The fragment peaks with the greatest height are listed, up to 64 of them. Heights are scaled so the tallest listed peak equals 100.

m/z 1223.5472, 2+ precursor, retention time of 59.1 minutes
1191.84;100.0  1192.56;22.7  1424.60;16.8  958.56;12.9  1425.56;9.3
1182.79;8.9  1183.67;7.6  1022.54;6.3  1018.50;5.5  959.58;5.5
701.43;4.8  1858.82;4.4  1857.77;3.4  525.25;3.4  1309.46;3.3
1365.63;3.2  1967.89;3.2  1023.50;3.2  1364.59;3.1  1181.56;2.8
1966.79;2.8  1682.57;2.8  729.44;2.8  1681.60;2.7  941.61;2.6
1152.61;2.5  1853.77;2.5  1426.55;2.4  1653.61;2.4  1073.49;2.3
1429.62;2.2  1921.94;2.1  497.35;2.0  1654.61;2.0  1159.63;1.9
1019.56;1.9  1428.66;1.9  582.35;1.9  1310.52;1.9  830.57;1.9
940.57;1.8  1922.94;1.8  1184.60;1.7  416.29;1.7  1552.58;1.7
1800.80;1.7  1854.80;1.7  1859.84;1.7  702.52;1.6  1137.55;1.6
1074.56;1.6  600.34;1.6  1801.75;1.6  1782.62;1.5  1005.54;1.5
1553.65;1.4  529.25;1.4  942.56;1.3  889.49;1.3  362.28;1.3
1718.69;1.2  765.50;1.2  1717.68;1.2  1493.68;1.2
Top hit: (+304.21)-GYGFC(+57.02)EYQDQETALSAM(+15.99)R [very high]
Theoretical neutral mass: 2445.0884 Da; Error: -3.5 ppm; Backbone bonds with an ion: 9 of 17; Neutral mass: 2445.080 Da
Ion assignments: 1022.54: y(9), 1921.94: y(16), 525.25: b(2), 729.44: b(4), 1018.50: b(6), 1181.56: b(7), 1309.46: b(8), 1424.60: b(9), 1681.60: b(11), 1853.77: b(13), 1966.79: b(14), 497.35: a(2), 701.43: a(4), 1653.61: a(11), 1019.56: b(6) iso1, 1023.50: y(9) iso1, 1310.52: b(8) iso1, 1425.56: b(9) iso1, 1682.57: b(11) iso1, 1854.80: b(13) iso1, 1922.94: y(16) iso1, 1967.89: b(14) iso1

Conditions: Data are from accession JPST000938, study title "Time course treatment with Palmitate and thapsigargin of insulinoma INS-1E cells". Species of origin: Rattus rattus. Protein cleavage by trypsin. Instrument: LTQ Orbitrap Velos (fragmentation by CID). MS2 resolution: low (0.5 m/z tolerance).